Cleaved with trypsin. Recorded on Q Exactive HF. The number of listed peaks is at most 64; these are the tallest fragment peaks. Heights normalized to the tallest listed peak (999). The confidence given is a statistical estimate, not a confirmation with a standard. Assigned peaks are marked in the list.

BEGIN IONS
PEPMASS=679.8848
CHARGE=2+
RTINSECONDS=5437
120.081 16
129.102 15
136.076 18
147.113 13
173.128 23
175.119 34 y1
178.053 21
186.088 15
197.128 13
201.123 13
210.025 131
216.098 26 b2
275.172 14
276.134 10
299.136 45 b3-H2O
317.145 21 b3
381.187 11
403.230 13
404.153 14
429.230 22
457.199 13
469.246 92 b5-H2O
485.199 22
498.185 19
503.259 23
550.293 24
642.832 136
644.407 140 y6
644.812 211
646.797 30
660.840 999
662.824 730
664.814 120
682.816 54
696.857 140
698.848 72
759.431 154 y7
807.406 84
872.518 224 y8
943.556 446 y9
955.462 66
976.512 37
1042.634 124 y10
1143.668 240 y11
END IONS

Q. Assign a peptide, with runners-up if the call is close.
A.
  SQTVALDSGVLLR (99%)

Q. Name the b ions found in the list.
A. b2 and b3.

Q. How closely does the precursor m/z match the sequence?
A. That is an error of -1.1 ppm, since the calculated m/z is 679.8855.